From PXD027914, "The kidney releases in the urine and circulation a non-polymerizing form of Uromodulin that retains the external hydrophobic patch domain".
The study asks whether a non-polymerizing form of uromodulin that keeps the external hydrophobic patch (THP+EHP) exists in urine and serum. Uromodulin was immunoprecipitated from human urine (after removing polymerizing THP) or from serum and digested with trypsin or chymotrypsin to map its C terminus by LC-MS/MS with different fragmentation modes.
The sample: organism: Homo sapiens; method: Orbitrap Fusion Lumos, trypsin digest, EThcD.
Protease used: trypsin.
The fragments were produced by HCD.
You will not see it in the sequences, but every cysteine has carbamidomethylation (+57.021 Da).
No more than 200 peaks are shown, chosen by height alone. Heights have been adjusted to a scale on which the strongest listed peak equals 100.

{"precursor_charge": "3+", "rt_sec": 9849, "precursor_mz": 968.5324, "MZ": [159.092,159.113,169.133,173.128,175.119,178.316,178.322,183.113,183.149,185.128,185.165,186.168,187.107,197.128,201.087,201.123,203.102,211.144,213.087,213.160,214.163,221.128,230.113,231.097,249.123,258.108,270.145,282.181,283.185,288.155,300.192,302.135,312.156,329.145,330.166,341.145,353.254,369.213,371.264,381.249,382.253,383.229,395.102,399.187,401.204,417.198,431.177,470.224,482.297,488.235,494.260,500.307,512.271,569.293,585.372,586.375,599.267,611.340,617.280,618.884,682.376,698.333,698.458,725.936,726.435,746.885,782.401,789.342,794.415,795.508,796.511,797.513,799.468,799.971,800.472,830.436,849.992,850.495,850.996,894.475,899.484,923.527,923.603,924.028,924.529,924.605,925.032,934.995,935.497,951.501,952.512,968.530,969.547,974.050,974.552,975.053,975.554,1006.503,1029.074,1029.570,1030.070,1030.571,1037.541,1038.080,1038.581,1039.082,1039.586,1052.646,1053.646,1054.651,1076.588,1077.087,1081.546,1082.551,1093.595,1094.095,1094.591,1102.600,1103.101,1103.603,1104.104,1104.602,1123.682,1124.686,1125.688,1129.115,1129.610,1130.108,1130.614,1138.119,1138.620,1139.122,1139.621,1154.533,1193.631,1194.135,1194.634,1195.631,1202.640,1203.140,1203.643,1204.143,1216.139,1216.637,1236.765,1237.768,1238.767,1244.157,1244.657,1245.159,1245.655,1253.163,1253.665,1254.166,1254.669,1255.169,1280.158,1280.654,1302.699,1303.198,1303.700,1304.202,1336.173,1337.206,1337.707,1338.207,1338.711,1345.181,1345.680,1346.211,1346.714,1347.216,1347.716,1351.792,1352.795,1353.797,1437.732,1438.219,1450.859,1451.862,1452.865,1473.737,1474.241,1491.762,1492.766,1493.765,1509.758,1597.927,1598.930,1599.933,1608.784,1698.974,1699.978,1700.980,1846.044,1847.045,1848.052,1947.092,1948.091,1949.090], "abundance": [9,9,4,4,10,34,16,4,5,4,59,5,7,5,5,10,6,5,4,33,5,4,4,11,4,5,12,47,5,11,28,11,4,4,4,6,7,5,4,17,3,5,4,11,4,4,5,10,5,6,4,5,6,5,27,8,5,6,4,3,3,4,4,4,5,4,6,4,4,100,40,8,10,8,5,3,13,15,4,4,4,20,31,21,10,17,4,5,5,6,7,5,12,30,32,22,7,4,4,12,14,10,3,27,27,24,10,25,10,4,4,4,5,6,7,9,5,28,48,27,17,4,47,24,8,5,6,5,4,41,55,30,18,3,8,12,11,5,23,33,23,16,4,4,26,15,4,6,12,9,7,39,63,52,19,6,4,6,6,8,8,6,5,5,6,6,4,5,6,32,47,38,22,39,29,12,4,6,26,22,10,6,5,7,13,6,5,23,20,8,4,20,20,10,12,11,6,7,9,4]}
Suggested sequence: VISVTEAEQTFTFVDIAEKPLPSLLR 0.75 or VLSVTEAEQTFTFVDIAEKPLPSLLR 0.25
Mass alone cannot separate the I and L versions.
Observed mass: 2902.575 Da
Identified fragments (first sequence): 159.113: int. SV-CO | 173.128: int. IS-CO | 175.119: y1 | 183.113: int. IS-H2O | 183.149: int. PL-CO | 185.128: int. IA | 185.165: a2 | 186.168: a2 13C | 187.107: int. SV | 201.087: int. EA | 201.123: int. IS | 203.102: int. TE-CO | 211.144: int. PL | 213.087: int. TE-H2O | 213.160: b2 | 214.163: b2 13C | 221.128: int. TF-CO | 230.113: int. QT | 231.097: int. TE | 249.123: int. TF | 258.108: int. EQ | 270.145: int. SVT-H2O | 282.181: b3-H2O | 283.185: b3-H2O 13C | 288.155: int. SVT | 300.192: b3 | 302.135: int. TEA | 312.156: int. VTE-H2O | 329.145: int. AEQ | 330.166: int. VTE | 381.249: b4-H2O | 382.253: b4-H2O 13C | 401.204: int. VTEA | 417.198: int. SVTE | 431.177: int. TEAE | 482.297: b5-H2O | 500.307: b5 | 585.372: y5 | 586.375: y5 13C | 611.340: b6-H2O | 618.884: y11(2+) | 682.376: b7-H2O | 698.458: y6 | 725.936: y13(2+) | 726.435: y13(2+) 13C | 795.508: y7 | 796.511: y7 13C | 797.513: y7 13C2 | 799.468: y14(2+) | 799.971: y14(2+) 13C | 800.472: y14(2+) 13C2 | 849.992: y15(2+) | 850.495: y15(2+) 13C | 850.996: y15(2+) 13C2 | 923.527: y16(2+) | 923.603: y8 | 924.028: y16(2+) 13C | 924.529: y16(2+) 13C2 | 924.605: y8 13C | 925.032: y16(2+) 13C3 | 968.530: precursor(3+) | 974.050: y17(2+) | 974.552: y17(2+) 13C | 975.053: y17(2+) 13C2 | 975.554: y17(2+) 13C3 | 1029.074: y18-H2O(2+) | 1029.570: y18-NH3(2+) | 1030.070: y18-NH3(2+) 13C | 1030.571: y18-NH3(2+) 13C2 | 1038.080: y18(2+) | 1038.581: y18(2+) 13C | 1039.082: y18(2+) 13C2 | 1039.586: y18(2+) 13C3 | 1052.646: y9 | 1053.646: y9 13C | 1054.651: y9 13C2 | 1093.595: y19-H2O(2+) | 1094.095: y19-H2O(2+) 13C | 1094.591: y19-H2O(2+) 13C2 | 1102.600: y19(2+) | 1103.101: y19(2+) 13C | 1103.603: y19(2+) 13C2 | 1104.104: y19(2+) 13C3 | 1123.682: y10 | 1124.686: y10 13C | 1125.688: y10 13C2 | 1129.115: y20-H2O(2+) | 1129.610: y20-H2O(2+) 13C | 1130.108: y20-H2O(2+) 13C2 | 1130.614: y20-H2O(2+) 13C3 | 1138.119: y20(2+) | 1138.620: y20(2+) 13C | 1139.122: y20(2+) 13C2 | 1139.621: y20(2+) 13C3 | 1193.631: y21-H2O(2+) | 1194.135: y21-H2O(2+) 13C | 1194.634: y21-H2O(2+) 13C2 | 1202.640: y21(2+) | 1203.140: y21(2+) 13C | 1203.643: y21(2+) 13C2 | 1204.143: y21(2+) 13C3 | 1236.765: y11 | 1237.768: y11 13C | 1238.767: y11 13C2 | 1244.157: y22-H2O(2+) | 1244.657: y22-NH3(2+) | 1245.159: y22-NH3(2+) 13C | 1245.655: y22-NH3(2+) 13C2 | 1253.163: y22(2+) | 1253.665: y22(2+) 13C | 1254.166: y22(2+) 13C2 | 1254.669: y22(2+) 13C3 | 1302.699: y23(2+) | 1303.198: y23(2+) 13C | 1303.700: y23(2+) 13C2 | 1304.202: y23(2+) 13C3 | 1337.206: y24-H2O(2+) | 1337.707: y24-H2O(2+) 13C | 1338.207: y24-H2O(2+) 13C2 | 1338.711: y24-H2O(2+) 13C3 | 1346.211: y24(2+) | 1346.714: y24(2+) 13C | 1347.216: y24(2+) 13C2 | 1347.716: y24(2+) 13C3 | 1351.792: y12 | 1352.795: y12 13C | 1353.797: y12 13C2 | 1450.859: y13 | 1451.862: y13 13C | 1452.865: y13 13C2 | 1597.927: y14 | 1598.930: y14 13C | 1599.933: y14 13C2 | 1698.974: y15 | 1699.978: y15 13C | 1700.980: y15 13C2 | 1846.044: y16 | 1847.045: y16 13C | 1848.052: y16 13C2 | 1947.092: y17 | 1948.091: y17 13C | 1949.090: y17 13C2